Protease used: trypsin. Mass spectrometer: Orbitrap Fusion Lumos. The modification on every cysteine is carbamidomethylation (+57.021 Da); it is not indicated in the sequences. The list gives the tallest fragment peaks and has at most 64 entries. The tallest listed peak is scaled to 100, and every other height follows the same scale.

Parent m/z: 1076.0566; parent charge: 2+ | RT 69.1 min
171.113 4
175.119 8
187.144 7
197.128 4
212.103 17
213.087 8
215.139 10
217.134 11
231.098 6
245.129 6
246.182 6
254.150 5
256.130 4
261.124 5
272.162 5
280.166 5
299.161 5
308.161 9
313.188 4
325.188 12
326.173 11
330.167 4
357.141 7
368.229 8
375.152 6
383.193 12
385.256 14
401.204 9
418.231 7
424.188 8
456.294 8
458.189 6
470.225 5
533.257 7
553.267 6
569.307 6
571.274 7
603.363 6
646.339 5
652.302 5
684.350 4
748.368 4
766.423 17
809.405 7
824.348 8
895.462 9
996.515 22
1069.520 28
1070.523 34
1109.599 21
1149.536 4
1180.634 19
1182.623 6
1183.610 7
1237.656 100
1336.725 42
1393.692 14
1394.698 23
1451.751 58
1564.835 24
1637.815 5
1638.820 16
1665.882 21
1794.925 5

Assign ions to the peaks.
213.087 [b2-H2O+], 231.098 [b2+], 246.182 [y2+], 326.173 [b3-H2O+], 383.193 [b4-H2O+], 401.204 [b4+], 418.231 [y4+], 533.257 [y5+], 646.339 [y6+], 809.405 [y7+], 895.462 [y16-H2O++], 1069.520 [y9+], 1070.523 [y9+ isotope], 1393.692 [y12+], 1637.815 [y14+]

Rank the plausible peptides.
ETLGLPFPNLPYYIDGDVK
Probability: 99%

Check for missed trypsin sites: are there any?
Zero missed sites.

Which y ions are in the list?
y2, y4, y5, y6, y7, y9, y12 and y14.

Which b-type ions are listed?
b2 and b4.

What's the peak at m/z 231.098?
The m/z 231.098 peak is b2+, meaning the first 2 residues (ET), charge 1+.